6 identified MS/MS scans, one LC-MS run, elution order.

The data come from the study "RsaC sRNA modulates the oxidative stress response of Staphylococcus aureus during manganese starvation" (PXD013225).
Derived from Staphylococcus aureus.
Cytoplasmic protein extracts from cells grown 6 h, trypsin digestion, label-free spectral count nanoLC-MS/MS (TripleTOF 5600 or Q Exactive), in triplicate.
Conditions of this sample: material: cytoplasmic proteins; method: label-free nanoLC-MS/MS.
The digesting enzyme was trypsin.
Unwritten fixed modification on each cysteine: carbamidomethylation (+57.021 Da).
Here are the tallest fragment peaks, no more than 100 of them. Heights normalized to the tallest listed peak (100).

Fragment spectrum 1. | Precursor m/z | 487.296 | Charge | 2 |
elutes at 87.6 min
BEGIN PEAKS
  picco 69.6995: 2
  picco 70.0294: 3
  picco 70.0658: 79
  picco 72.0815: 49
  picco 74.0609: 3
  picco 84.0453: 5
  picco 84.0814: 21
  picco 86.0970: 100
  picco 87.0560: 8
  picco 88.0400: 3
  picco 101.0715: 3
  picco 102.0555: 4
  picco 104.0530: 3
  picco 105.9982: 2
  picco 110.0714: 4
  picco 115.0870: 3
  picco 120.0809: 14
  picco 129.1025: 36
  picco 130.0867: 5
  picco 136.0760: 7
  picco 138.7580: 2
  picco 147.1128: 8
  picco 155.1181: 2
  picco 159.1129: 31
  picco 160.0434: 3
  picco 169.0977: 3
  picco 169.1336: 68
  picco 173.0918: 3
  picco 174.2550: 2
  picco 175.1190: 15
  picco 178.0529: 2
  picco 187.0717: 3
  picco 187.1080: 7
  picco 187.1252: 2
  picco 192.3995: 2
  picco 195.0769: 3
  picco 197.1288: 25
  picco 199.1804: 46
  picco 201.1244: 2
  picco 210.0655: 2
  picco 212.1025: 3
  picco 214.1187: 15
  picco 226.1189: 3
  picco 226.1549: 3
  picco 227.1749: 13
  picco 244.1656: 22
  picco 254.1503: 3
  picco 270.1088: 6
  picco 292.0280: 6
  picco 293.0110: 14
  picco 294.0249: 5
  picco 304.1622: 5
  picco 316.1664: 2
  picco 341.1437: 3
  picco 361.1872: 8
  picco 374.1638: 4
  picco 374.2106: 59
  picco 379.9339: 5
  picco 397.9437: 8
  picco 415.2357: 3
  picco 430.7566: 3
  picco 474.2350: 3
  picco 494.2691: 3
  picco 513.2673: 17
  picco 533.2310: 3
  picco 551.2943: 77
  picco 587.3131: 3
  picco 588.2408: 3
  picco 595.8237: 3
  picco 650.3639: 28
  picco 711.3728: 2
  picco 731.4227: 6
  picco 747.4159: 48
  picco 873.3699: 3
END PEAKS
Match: LLPVGGYVR
Probability: 99%
Peak assignments: 175.1190 [y1], 494.2691 [y4], 551.2943 [y5], 650.3639 [y6], 747.4159 [y7], 374.2106 [y7^2+], 430.7566 [y8^2+], 227.1749 [b2], 199.1804 [a2], 169.1336 [PV-CO internal], 197.1288 [PV internal], 214.1187 [VGG internal], 254.1503 [PVG internal], 474.2350 [PVGGY internal], 70.0658 [P immonium], 72.0815 [V immonium], 86.0970 [L/I immonium], 136.0760 [Y immonium]

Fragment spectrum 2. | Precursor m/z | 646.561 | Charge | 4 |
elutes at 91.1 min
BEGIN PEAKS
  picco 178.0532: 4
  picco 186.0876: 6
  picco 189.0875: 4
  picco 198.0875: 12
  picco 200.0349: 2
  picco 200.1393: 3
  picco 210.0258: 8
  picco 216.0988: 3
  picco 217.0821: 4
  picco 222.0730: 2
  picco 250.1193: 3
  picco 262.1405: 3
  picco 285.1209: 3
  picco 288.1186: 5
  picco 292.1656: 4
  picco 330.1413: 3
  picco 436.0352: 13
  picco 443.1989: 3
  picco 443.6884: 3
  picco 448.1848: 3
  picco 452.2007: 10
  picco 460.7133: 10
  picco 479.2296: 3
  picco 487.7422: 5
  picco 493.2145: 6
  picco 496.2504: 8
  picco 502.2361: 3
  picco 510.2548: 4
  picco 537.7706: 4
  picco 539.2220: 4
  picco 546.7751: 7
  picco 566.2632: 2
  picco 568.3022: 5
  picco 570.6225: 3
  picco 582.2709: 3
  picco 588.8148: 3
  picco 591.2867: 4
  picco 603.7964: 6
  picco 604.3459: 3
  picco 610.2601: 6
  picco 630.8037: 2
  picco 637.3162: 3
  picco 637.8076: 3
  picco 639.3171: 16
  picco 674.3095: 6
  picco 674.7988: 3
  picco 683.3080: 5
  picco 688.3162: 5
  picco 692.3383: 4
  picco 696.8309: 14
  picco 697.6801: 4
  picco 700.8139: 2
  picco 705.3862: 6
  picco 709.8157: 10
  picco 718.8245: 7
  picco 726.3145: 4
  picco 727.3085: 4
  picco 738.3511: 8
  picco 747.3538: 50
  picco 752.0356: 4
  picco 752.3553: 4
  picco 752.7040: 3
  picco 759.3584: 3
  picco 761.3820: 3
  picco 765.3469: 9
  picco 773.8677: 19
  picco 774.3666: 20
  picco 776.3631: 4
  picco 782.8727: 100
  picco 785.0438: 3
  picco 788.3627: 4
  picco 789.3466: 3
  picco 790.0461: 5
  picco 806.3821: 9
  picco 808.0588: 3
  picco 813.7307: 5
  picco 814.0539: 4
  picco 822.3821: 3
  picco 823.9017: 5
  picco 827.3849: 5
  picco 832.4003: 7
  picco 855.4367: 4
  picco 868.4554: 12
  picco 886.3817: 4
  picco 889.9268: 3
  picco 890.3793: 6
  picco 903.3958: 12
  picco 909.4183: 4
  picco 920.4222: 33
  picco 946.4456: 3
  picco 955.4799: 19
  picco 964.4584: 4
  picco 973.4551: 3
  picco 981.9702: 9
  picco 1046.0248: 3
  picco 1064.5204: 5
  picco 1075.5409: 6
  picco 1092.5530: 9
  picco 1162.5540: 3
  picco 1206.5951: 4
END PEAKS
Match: GSANYKANNVATDANHSYTSRVDK
Probability: 99%
Peak assignments: 262.1405 [y2], 604.3459 [y5], 705.3862 [y6], 868.4554 [y7], 955.4799 [y8], 1092.5530 [y9], 546.7751 [y9^2+], 1206.5951 [y10], 603.7964 [y10^2+], 639.3171 [y11^2+], 696.8309 [y12^2+], 747.3538 [y13^2+], 782.8727 [y14^2+], 832.4003 [y15^2+], 946.4456 [y17^2+], 981.9702 [y18^2+], 1046.0248 [y19^2+], 697.6801 [y19^3+], 752.0356 [y20^3+], 790.0461 [y21^3+], 813.7307 [y22^3+], 216.0988 [b3], 330.1413 [b4], 692.3383 [b7], 806.3821 [b8], 920.4222 [b9], 460.7133 [b9^2+], 510.2548 [b10^2+], 537.7706 [y9-H2O^2+], 630.8037 [y11-NH3^2+], 688.3162 [y12-NH3^2+], 738.3511 [y13-H2O^2+], 773.8677 [y14-H2O^2+], 774.3666 [y14-NH3^2+], 823.9017 [y15-NH3^2+], 973.4551 [y18-NH3^2+], 198.0875 [b3-H2O], 788.3627 [b8-H2O], 789.3466 [b8-NH3], 903.3958 [b9-NH3], 452.2007 [b9-NH3^2+], 186.0876 [AN internal], 189.0875 [TS internal], 200.1393 [KA internal], 217.0821 [TD internal], 288.1186 [ATD internal], 292.1656 [YK internal]

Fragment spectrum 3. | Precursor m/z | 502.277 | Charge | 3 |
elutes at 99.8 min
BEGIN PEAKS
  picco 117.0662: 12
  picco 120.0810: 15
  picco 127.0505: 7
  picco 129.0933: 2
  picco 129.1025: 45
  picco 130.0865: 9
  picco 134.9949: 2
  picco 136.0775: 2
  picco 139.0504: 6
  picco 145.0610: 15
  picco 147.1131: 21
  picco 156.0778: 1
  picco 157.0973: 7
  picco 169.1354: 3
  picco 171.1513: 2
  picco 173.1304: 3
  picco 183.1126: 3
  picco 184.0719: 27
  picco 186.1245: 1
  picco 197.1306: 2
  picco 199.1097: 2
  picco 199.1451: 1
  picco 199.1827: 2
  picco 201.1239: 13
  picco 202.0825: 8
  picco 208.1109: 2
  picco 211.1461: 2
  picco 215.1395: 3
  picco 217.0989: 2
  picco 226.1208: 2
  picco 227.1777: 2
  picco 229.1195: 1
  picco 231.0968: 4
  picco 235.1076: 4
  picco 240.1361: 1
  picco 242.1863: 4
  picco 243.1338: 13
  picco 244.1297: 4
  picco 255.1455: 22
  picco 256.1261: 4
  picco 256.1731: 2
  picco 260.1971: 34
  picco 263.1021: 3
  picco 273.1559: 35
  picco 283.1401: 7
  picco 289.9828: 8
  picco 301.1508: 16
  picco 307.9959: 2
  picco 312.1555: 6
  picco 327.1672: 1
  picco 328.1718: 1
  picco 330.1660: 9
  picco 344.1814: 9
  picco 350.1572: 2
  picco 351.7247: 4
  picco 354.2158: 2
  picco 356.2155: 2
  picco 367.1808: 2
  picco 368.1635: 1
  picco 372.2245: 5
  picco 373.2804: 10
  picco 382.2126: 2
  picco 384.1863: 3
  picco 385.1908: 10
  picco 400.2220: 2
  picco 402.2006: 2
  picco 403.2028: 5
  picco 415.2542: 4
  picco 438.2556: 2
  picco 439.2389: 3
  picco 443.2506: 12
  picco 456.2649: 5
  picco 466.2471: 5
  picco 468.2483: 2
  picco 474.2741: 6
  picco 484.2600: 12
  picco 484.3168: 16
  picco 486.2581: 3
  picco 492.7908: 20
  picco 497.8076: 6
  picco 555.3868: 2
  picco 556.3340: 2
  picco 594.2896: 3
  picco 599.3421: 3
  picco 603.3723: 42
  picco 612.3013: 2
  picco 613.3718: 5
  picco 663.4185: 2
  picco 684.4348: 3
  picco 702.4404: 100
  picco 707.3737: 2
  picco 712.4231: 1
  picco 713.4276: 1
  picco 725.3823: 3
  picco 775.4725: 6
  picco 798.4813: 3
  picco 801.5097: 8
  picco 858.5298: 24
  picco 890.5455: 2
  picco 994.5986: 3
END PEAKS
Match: FDFTPVGKPANIAK
Probability: 90%
Peak assignments: 147.1131 [y1], 613.3718 [y6], 798.4813 [y8], 994.5986 [y10], 497.8076 [y10^2+], 263.1021 [b2], 129.1025 [y1-H2O], 130.0865 [y1-NH3], 201.1239 [y2-NH3], 486.2581 [b9-H2O^2+], 235.1076 [a2], 120.0810 [F immonium]

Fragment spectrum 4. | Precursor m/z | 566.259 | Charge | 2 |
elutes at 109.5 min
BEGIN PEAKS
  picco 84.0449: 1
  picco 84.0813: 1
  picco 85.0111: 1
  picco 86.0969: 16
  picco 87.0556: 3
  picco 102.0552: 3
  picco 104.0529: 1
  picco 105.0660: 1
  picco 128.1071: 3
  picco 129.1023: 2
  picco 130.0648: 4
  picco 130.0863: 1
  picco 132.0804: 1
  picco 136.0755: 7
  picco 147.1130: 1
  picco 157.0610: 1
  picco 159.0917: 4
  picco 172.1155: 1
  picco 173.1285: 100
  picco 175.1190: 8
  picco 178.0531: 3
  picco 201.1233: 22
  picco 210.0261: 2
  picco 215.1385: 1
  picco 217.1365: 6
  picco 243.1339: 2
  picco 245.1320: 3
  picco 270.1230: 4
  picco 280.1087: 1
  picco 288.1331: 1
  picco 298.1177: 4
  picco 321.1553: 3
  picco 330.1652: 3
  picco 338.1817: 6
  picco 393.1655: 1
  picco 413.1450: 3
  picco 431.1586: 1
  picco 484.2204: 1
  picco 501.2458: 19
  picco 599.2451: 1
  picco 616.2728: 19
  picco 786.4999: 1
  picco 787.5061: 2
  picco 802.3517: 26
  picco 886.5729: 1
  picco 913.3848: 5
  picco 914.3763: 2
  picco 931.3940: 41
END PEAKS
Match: SIEWDYYR
Probability: 99%
Peak assignments: 175.1190 [y1], 338.1817 [y2], 501.2458 [y3], 616.2728 [y4], 802.3517 [y5], 931.3940 [y6], 201.1233 [b2], 330.1652 [b3], 321.1553 [y2-NH3], 484.2204 [y3-NH3], 599.2451 [y4-NH3], 393.1655 [y5-NH3^2+], 913.3848 [y6-H2O], 914.3763 [y6-NH3], 173.1285 [a2], 215.1385 [IE-CO internal], 243.1339 [IE internal], 413.1450 [EWD-H2O internal], 431.1586 [EWD internal], 84.0449 [E-H2O immonium], 86.0969 [L/I immonium], 102.0552 [E immonium], 136.0755 [Y immonium], 159.0917 [W immonium]

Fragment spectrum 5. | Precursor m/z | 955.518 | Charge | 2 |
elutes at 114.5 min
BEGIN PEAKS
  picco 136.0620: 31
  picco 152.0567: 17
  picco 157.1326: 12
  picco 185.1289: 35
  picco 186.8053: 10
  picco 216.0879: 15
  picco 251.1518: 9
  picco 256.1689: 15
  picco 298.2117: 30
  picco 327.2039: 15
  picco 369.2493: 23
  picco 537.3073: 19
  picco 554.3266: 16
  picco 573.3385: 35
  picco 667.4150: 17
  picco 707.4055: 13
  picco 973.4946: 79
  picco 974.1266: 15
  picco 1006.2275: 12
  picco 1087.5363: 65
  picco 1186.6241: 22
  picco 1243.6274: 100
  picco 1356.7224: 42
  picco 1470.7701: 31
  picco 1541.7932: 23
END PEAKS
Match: AIIAANLGVNPTSDGEVIR
Probability: 99%
Peak assignments: 573.3385 [y5], 973.4946 [y9], 1087.5363 [y10], 1186.6241 [y11], 1243.6274 [y12], 1356.7224 [y13], 1470.7701 [y14], 1541.7932 [y15], 185.1289 [b2], 298.2117 [b3], 369.2493 [b4], 554.3266 [b6], 667.4150 [b7], 537.3073 [b6-NH3], 707.4055 [b8-NH3], 157.1326 [a2]

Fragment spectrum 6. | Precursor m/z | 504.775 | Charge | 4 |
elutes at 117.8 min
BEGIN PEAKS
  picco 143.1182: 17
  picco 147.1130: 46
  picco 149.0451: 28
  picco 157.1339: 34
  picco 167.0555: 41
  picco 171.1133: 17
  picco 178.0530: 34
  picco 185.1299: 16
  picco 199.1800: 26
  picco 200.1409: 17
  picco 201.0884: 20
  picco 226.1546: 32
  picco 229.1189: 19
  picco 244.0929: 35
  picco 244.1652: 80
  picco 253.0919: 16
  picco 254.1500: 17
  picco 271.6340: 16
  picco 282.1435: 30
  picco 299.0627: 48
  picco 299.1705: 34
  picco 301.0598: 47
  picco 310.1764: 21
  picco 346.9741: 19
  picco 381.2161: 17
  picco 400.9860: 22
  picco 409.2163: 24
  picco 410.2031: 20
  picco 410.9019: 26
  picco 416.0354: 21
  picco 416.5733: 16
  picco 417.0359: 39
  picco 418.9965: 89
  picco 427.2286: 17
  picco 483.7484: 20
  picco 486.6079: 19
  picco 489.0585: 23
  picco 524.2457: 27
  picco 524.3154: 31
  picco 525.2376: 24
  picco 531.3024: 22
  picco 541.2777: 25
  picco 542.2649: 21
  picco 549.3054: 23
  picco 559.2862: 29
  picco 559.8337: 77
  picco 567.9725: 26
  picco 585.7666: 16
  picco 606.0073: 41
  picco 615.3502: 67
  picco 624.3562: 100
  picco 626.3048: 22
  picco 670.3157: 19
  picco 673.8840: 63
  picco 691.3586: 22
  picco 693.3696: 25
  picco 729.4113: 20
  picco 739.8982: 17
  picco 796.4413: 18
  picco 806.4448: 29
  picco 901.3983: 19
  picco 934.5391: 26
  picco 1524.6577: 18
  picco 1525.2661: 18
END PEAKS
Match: QGLQDQVEALKEKGFTPK
Probability: 99%
Peak assignments: 147.1130 [y1], 244.1652 [y2], 549.3054 [y5], 806.4448 [y7], 934.5391 [y8], 524.3154 [y9^2+], 559.8337 [y10^2+], 624.3562 [y11^2+], 416.5733 [y11^3+], 673.8840 [y12^2+], 299.1705 [b3], 427.2286 [b4], 542.2649 [b5], 670.3157 [b6], 226.1546 [y2-H2O], 615.3502 [y11-H2O^2+], 729.4113 [y13-NH3^2+], 282.1435 [b3-NH3], 409.2163 [b4-H2O], 410.2031 [b4-NH3], 524.2457 [b5-H2O], 525.2376 [b5-NH3], 143.1182 [GL-CO internal], 157.1339 [AL-CO internal], 171.1133 [GL internal], 185.1299 [AL internal], 201.0884 [EA internal], 229.1189 [VE internal], 244.0929 [QD internal]